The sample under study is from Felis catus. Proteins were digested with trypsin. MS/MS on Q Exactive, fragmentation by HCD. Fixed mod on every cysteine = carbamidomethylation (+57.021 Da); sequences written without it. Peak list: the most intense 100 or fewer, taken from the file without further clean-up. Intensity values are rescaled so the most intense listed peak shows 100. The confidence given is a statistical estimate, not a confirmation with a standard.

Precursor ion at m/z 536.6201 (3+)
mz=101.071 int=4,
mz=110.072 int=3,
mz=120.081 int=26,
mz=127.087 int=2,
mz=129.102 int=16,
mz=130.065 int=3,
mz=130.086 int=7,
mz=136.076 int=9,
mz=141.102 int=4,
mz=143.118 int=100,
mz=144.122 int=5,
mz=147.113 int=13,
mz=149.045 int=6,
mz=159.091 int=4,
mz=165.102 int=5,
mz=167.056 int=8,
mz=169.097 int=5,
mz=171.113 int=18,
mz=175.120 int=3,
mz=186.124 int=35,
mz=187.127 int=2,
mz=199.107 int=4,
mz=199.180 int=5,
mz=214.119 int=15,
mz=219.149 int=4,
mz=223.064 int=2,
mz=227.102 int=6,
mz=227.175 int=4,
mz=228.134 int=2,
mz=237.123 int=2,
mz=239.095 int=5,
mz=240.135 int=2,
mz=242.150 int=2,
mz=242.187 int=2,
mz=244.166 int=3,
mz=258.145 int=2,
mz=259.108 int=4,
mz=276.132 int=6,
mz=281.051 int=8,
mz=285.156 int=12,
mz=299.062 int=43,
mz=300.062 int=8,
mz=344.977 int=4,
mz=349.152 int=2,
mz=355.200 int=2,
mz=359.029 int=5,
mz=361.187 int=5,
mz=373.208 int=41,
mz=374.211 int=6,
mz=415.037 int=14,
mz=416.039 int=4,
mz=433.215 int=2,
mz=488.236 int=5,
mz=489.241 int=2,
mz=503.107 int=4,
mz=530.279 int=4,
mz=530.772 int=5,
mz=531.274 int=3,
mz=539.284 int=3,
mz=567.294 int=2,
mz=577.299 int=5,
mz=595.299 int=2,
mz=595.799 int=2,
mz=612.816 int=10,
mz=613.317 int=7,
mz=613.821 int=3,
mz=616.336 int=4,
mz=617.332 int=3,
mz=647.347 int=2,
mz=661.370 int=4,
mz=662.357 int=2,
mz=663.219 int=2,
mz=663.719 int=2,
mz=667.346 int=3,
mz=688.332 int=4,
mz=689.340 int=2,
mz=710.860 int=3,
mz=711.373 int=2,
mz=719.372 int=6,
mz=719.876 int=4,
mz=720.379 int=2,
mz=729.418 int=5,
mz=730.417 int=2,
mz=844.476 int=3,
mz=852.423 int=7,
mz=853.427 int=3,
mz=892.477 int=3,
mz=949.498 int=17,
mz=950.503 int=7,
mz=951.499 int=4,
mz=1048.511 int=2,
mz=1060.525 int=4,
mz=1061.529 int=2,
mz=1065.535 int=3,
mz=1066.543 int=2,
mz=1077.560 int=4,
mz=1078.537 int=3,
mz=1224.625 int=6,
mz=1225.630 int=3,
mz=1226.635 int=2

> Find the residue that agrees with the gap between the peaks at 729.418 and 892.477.
Measured gap 163.059 versus residue mass 163.063: a match to tyrosine (Y).

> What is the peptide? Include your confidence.
  GINVFQGYLKDPEK 0.99

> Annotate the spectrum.
| m/z | ion |
|---|---|
| 101.071 | imm(Q) |
| 120.081 | imm(F) |
| 129.102 | y1-H2O |
| 130.086 | y1-NH3 |
| 136.076 | imm(Y) |
| 143.118 | a2 |
| 144.122 | a2 13C |
| 147.113 | y1 |
| 171.113 | b2 |
| 186.124 | internal-NV-CO |
| 187.127 | internal-NV-CO 13C |
| 199.107 | internal-PE-CO |
| 214.119 | internal-NV |
| 227.102 | internal-PE |
| 228.134 | internal-IN |
| 242.187 | internal-LK |
| 258.145 | y2-H2O |
| 276.132 | internal-FQ |
| 285.156 | b3 |
| 349.152 | internal-QGY |
| 355.200 | y3-H2O |
| 361.187 | internal-NVF |
| 373.208 | y3 |
| 374.211 | y3 13C |
| 488.236 | y4 |
| 489.241 | y4 13C |
| 530.279 | y9-H2O++ |
| 530.772 | y9-NH3++ |
| 531.274 | y9-NH3++ 13C |
| 539.284 | y9++ |
| 612.816 | y10++ |
| 613.317 | y10++ 13C |
| 613.821 | y10++ 13C2 |
| 616.336 | y5 |
| 662.357 | y11++ |
| 710.860 | y12-NH3++ |
| 719.372 | y12++ |
| 719.876 | y12++ 13C |
| 720.379 | y12++ 13C2 |
| 729.418 | y6 |
| 730.417 | y6 13C |
| 892.477 | y7 |
| 949.498 | y8 |
| 950.503 | y8 13C |
| 951.499 | y8 13C2 |
| 1060.525 | y9-NH3 |
| 1061.529 | y9-NH3 13C |
| 1077.560 | y9 |
| 1224.625 | y10 |
| 1225.630 | y10 13C |
| 1226.635 | y10 13C2 |

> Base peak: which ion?
Peak m/z 143.118 -> a2: the first 2 residues (GI), charge 1+, minus CO.

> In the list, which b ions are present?
b2 and b3.